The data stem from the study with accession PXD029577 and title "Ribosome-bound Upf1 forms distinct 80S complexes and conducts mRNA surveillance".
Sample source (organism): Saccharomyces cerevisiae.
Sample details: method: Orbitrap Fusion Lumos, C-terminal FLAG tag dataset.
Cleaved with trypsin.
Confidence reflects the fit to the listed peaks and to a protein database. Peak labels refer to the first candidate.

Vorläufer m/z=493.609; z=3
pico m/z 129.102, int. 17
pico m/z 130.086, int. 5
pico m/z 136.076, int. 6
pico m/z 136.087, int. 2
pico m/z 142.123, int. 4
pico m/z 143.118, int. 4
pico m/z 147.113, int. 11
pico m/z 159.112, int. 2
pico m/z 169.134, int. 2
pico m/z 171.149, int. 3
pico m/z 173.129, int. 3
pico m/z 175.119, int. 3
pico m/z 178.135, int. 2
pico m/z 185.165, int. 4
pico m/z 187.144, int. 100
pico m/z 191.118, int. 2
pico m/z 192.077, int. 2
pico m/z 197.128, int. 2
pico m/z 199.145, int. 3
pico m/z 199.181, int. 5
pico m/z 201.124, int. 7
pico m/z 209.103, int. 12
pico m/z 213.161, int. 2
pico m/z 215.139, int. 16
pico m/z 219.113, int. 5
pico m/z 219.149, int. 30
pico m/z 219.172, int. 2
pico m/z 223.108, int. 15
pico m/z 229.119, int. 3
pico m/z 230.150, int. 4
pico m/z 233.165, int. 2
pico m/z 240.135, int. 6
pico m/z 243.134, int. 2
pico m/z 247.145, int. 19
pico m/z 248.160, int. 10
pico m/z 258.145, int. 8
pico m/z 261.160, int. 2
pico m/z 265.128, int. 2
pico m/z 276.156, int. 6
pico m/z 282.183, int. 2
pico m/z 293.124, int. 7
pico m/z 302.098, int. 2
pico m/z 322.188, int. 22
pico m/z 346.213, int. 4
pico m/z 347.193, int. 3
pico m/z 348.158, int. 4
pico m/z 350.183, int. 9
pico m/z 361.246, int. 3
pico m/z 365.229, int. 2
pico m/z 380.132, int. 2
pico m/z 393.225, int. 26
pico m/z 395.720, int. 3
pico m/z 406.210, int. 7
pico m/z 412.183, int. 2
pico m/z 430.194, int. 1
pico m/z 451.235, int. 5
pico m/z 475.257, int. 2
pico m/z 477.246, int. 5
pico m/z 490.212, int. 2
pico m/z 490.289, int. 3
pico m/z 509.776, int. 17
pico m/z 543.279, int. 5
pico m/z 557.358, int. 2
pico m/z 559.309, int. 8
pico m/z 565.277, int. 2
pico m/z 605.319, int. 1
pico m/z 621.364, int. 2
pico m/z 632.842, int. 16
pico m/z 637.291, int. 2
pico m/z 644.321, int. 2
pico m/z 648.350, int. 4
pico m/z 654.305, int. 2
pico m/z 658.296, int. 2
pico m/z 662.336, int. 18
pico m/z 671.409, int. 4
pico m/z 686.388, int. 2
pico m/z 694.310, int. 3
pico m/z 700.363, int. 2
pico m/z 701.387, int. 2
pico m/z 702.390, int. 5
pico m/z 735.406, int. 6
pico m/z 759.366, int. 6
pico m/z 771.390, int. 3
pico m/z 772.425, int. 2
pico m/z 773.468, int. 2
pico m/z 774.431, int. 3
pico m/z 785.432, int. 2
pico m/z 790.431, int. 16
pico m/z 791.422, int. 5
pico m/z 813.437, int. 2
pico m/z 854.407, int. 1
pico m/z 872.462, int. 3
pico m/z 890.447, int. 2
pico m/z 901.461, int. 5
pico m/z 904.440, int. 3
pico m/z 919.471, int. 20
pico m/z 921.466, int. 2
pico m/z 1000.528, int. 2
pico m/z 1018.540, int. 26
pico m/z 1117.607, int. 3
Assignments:
y1 +K 147.113
y2 +T 248.160
y3 +I 361.246
y4 +E 490.289
y5 +D 605.319
y6 +G 662.336
y7 +K 790.431
y7++ 395.720
y8 +E 919.471
y9 +V 1018.540
y9++ 509.776
y10 +V 1117.607
y10++ 559.309
y11++ +F 632.842
b2 +TI 215.139
y1-H2O 129.102
y1-NH3 130.086
y2-H2O 230.150
y6-H2O 644.321
y7-H2O 772.425
y8-H2O 901.461
y8-H2O++ 451.235
y9-H2O 1000.528
b2-H2O 197.128
a2 187.144
int. VV-CO 171.149
int. VV 199.145
int. VE-CO 201.124
int. FV-CO 219.149
int. VE 229.119
int. IF-CO 233.165
int. EK-H2O 240.135
int. EI 243.134
int. FV 247.145
int. EK 258.145
int. IF 261.160
int. GDE 302.098
int. FVV 346.213
int. EKGD 430.194
int. FVVE 475.257
Interpretation: TIFVVEKGDEITK, probability 99%
Theoretical neutral mass: 1477.8028 Da | Intensity explained: 62% | Cleavages seen: 11 of 12 | Precursor neutral mass: 1477.805 Da | Residues the ladder does not order: T1-I2